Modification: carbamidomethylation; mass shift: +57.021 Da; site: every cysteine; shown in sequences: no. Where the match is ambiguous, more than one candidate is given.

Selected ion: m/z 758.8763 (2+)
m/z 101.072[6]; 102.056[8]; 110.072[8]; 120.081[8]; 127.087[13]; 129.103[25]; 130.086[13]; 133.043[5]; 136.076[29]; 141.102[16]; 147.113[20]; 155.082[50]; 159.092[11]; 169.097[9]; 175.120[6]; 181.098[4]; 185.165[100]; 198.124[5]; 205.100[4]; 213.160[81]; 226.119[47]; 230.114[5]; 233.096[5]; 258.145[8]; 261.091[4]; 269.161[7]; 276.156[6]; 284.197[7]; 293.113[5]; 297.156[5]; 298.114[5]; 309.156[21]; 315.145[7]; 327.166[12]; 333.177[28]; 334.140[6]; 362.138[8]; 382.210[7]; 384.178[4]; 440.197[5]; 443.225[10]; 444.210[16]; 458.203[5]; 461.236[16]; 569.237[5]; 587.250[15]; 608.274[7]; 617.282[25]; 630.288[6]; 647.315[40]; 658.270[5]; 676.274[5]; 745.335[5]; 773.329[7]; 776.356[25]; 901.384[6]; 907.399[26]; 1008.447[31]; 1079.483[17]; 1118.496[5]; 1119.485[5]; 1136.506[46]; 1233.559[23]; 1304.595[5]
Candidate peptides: {"LVAPGATMEWQGEK": 0.99}
Calculated mass: 1515.7392 Da
Explained intensity: 83%
Bond coverage: 12 of 13
Protein match: A disintegrin and metalloproteinase with thrombospondin motifs 2 (ADAMTS2, O95450)
Protein positions: 130-143
Observed mass: 1515.738 Da
Identified fragments: {"immonium Q": 101.072, "immonium E": 102.056, "internal-PG-CO": 127.087, "y1-H2O": 129.103, "y1-NH3": 130.086, "internal-AP-CO": 141.102, "y1": 147.113, "internal-PG": 155.082, "immonium W": 159.092, "internal-AP": 169.097, "a2": 185.165, "internal-TM-CO": 205.100, "b2": 213.160, "internal-APG": 226.119, "internal-GAT": 230.114, "internal-TM": 233.096, "y2-H2O": 258.145, "internal-ME": 261.091, "y2": 276.156, "b3": 284.197, "internal-APGA": 297.156, "internal-WQ": 315.145, "internal-PGAT": 327.166, "y3": 333.177, "internal-TME": 362.138, "y4-H2O": 443.225, "y4-NH3": 444.210, "y4": 461.236, "internal-PGATME": 587.250, "y11-H2O++": 608.274, "y11++": 617.282, "y5-NH3": 630.288, "y5": 647.315, "y6": 776.356, "y7": 907.399, "y8": 1008.447, "y9": 1079.483, "y10-H2O": 1118.496, "y10-NH3": 1119.485, "y10": 1136.506, "y11": 1233.559, "y12": 1304.595}

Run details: The sample originates from Homo sapiens. Sample details: strain: normal human dermal fibroblasts (primary); material: cell culture supernatant (secreted proteins); treatment: untreated control; method: label-free DDA, Q Exactive. Proteins were digested with trypsin. Fragmentation method: HCD.